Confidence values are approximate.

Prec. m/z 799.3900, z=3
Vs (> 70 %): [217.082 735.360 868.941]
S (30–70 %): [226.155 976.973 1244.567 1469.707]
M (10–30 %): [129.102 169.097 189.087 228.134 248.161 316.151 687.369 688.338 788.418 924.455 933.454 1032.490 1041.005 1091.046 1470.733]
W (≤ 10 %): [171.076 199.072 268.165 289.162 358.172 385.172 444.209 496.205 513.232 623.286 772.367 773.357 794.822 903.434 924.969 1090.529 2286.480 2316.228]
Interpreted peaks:
248.16 → y2
687.37 → y6
788.42 → y7
903.43 → y8
1244.57 → y11
1469.71 → y13
735.36 → y13++
868.94 → y16++
933.45 → y17++
976.97 → y18++
1041.01 → y19++
1090.53 → y20++
217.08 → b2
316.15 → b3
444.21 → b4
129.10 → y1-H2O
924.46 → y17-H2O++
1032.49 → y19-NH3++
199.07 → b2-H2O
513.23 → b5-H2O
189.09 → a2
169.10 → internal-PA
226.16 → internal-PK
228.13 → internal-VQ
268.17 → internal-PAV
385.17 → internal-SEPA
Suggested sequence: SEVQSEPAVPKPEDDTPVQDTK
Confidence: 98%
Runners-up: nothing close
PTMs: none
Formula: C101H162N26O41
Share of listed intensity explained: 84%
Source protein: CapZ-interacting protein (RCSD1, Q6JBY9)
Species: Homo sapiens
Observed mass: 2395.148 Da

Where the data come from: Organism of origin: Homo sapiens. The spectra were recorded with HCD fragmentation.